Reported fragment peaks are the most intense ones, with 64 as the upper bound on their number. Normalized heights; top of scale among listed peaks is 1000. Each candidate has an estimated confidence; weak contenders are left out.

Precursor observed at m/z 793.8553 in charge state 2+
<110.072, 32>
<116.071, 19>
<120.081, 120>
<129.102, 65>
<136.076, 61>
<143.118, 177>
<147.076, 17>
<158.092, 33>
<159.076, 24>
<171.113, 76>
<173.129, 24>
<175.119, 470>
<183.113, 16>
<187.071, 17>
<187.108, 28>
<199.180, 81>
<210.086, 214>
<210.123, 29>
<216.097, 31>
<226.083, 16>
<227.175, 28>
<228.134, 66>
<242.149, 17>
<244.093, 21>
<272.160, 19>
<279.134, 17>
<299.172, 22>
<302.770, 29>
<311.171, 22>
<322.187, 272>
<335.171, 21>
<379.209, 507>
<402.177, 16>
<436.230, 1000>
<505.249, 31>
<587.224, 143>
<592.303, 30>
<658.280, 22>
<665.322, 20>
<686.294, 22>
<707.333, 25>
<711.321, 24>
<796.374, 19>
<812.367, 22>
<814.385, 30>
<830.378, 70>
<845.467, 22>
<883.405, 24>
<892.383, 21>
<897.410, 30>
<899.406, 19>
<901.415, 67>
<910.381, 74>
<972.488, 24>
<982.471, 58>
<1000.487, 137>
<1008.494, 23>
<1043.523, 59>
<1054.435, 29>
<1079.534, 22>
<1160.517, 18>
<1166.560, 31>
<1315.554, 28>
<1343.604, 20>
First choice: GLTGGFGSHSVC(triox)GGFR, high, 85%
Error: +1.1 ppm
Intensity explained: 73%
Precursor neutral mass: 1585.696 Da
Fragment ions:
<110.072, 32> = imm. H
<116.071, 19> = unknown
<120.081, 120> = imm. F
<129.102, 65> = unknown
<136.076, 61> = unknown
<143.118, 177> = a2
<147.076, 17> = unknown
<158.092, 33> = y1-NH3
<159.076, 24> = TG internal
<171.113, 76> = b2
<173.129, 24> = unknown
<175.119, 470> = y1
<183.113, 16> = unknown
<187.071, 17> = unknown
<187.108, 28> = SV internal
<199.180, 81> = unknown
<210.086, 214> = unknown
<210.123, 29> = unknown
<216.097, 31> = TGG internal
<226.083, 16> = unknown
<227.175, 28> = unknown
<228.134, 66> = unknown
<242.149, 17> = unknown
<244.093, 21> = unknown
<272.160, 19> = b3
<279.134, 17> = unknown
<299.172, 22> = unknown
<302.770, 29> = unknown
<311.171, 22> = b4-H2O
<322.187, 272> = y2
<335.171, 21> = unknown
<379.209, 507> = y3
<402.177, 16> = unknown
<436.230, 1000> = y4
<505.249, 31> = unknown
<587.224, 143> = y5
<592.303, 30> = unknown
<658.280, 22> = y13^2+
<665.322, 20> = unknown
<686.294, 22> = y6
<707.333, 25> = unknown
<711.321, 24> = unknown
<796.374, 19> = b9-H2O
<812.367, 22> = unknown
<814.385, 30> = b9
<830.378, 70> = unknown
<845.467, 22> = unknown
<883.405, 24> = b10-H2O
<892.383, 21> = unknown
<897.410, 30> = unknown
<899.406, 19> = unknown
<901.415, 67> = b10
<910.381, 74> = y8
<972.488, 24> = a11
<982.471, 58> = b11-H2O
<1000.487, 137> = b11
<1008.494, 23> = unknown
<1043.523, 59> = unknown
<1054.435, 29> = y10
<1079.534, 22> = unknown
<1160.517, 18> = unknown
<1166.560, 31> = unknown
<1315.554, 28> = y13
<1343.604, 20> = unknown

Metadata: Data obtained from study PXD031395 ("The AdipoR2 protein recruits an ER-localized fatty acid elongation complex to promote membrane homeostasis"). Species listed for the study: Caenorhabditis elegans and Homo sapiens. Experimental condition: strain: HEK293; material: cells; genotype: HA::AdipoR2 stable expression; extract: anti-HA immunoprecipitate; method: Q Exactive HF, HCD. Proteolysis: trypsin. Fragment ions were generated by HCD.